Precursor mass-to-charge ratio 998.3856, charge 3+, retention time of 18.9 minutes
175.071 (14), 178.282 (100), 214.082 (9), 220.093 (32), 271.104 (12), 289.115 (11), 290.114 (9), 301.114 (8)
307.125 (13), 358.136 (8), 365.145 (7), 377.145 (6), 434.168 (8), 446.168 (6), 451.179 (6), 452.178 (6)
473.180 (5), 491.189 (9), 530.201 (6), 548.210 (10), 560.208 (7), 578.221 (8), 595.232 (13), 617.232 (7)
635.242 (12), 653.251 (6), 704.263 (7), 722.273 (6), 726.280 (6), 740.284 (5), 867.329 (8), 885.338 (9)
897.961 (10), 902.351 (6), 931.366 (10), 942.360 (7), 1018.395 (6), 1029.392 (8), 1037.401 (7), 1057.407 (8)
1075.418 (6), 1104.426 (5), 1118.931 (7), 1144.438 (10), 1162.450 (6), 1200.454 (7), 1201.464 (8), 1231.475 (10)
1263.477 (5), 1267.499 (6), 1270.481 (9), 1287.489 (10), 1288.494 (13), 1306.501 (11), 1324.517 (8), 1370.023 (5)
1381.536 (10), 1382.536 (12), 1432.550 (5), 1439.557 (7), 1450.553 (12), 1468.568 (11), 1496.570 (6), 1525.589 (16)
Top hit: GSYGSGGSSYGSGGGSYGSGGGGGGHGSYGSGSSSGG
Confidence: highly likely, 90%
Modified residues: none; Mass error: -0.5 ppm; Bonds covered: 15 of 36; Neutral mass: 2992.135 Da; Specificity: one end was not made by the enzyme
Explained peaks: y3 = 220.093, b18 = 1525.589, internal SS = 175.071, y4 = 307.125, y8 = 595.232, b16-H2O isotope = 1288.494, b8-H2O = 635.242, y18 isotope = 1382.536, b17-H2O = 1450.553, b17 = 1468.568, y4-H2O = 289.115, y17-H2O = 1306.501, y18 = 1381.536, b7-H2O = 548.210, b16-H2O = 1287.489, b10-H2O = 885.338, b3-H2O = 290.114, b6-H2O = 491.189, b15-H2O isotope = 1201.464, b5-H2O = 434.168, b12-H2O = 1029.392, y17 = 1324.517, b4 = 365.145, b15-H2O = 1200.454, b26-H2O++ = 1037.401, b11-H2O = 942.360, b5 = 452.178, y16 = 1267.499, b8 = 653.251, b9-H2O = 722.273, y11 = 902.351, y6 = 451.179, b13 = 1104.426, b9 = 740.284

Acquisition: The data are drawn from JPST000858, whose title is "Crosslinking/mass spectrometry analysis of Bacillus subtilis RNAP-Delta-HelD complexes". Experimental condition: organism: Bacillus subtilis; material: purified RNA polymerase complex; genotype: RNAP from helD and rpoE (delta) deletion strain; treatment: none (RNAP alone); extract: SEC-enriched crosslinked peptides; fraction: SEC fraction 8. Proteins were subjected to digestion with trypsin. Instrument used: Orbitrap Fusion Lumos.